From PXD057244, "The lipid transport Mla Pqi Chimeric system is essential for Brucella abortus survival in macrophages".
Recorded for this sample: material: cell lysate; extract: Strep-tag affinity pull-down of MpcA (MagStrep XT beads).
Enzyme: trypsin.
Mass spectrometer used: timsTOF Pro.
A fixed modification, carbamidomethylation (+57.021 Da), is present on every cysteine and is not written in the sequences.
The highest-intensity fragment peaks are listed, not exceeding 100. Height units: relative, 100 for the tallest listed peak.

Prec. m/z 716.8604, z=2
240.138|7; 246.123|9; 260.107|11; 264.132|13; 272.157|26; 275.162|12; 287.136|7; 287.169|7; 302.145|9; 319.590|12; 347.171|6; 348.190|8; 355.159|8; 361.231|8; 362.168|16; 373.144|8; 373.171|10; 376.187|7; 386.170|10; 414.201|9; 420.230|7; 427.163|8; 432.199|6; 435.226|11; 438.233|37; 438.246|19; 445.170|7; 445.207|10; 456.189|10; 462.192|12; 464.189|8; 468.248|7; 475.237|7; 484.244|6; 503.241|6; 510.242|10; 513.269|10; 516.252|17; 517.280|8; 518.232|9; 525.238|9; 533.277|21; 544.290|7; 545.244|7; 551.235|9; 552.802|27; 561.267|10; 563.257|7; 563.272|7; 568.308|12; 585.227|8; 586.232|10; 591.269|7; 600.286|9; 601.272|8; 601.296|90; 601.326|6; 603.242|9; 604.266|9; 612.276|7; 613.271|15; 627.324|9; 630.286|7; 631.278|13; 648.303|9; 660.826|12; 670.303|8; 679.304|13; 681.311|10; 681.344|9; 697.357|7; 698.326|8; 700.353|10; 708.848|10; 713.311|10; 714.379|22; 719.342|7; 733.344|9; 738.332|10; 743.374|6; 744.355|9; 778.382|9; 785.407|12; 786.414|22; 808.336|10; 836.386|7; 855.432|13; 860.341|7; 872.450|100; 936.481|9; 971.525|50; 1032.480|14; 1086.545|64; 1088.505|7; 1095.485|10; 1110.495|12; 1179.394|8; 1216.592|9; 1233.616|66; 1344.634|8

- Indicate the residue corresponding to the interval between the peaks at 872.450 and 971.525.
  The gap amounts to 99.075; the matching residue is valine (V) at residue mass 99.068.

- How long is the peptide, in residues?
  12 residues in total.

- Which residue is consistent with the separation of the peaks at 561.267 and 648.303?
  They sit 87.036 apart, and that matches serine (S) (residue mass 87.032).

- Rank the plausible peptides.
  1) AQFDVSALYYQK (99%)

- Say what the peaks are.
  {"347.17": "b3+", "348.19": "internal-ALY", "362.17": "internal-FDV", "373.17": "internal-DVSA", "435.23": "internal-SALY", "438.23": "y3+", "445.17": "b4-NH3+", "462.19": "b4+", "561.27": "b5+", "601.30": "y4+", "630.29": "b6-H2O+", "631.28": "b6-NH3+", "648.30": "b6+", "681.34": "y11++", "697.36": "y5-NH3+", "714.38": "y5+", "719.34": "b7+", "785.41": "y6+", "855.43": "y7-NH3+", "872.45": "y7+", "971.53": "y8+", "1086.55": "y9+", "1216.59": "y10-NH3+", "1233.62": "y10+", "1344.63": "y11-NH3+"}

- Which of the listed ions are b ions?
  b3, b4, b5, b6 and b7.

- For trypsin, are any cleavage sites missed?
  Zero.

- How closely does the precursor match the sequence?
  The m/z should be 716.8590 in theory, so the error is +2.0 ppm.